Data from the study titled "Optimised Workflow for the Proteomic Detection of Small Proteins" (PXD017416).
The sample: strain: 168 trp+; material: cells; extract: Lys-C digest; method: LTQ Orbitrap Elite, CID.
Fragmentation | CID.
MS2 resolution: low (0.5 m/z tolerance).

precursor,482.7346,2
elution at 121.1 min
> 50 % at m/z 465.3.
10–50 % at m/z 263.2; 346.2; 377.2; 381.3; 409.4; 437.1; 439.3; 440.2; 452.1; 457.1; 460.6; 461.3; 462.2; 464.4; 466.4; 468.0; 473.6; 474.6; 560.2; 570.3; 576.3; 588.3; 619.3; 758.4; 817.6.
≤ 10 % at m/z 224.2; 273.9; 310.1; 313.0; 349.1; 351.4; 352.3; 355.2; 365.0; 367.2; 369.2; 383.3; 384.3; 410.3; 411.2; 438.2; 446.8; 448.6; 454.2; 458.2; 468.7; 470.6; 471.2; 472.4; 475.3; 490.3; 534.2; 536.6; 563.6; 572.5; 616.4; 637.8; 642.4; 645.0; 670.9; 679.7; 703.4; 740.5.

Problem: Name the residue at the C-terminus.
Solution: That is glutamate (E).

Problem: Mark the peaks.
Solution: 346.2 y3 +PTE, 475.3 y4 +E, 588.3 y5 +I, 758.4 y7 +GL, 377.2 b3 +(carb)-YGL, 490.3 b4 +I, 619.3 b5 +E, 817.6 b7 +PT, 570.3 y5-18, 740.5 y7-18, 473.6 prec-18^2

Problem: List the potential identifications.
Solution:
#1 (carb)-YGLIEPTE, 0.85

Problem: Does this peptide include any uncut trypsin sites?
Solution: No missed sites.

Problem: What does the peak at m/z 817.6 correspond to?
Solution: It is b7 at m/z 817.6: the first 7 residues (YGLIEPT), charge 1+.

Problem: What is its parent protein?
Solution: Ribosome hibernation promotion factor (yvyD, P28368), residues 182 to 189.

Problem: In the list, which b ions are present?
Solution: b3, b4, b5 and b7.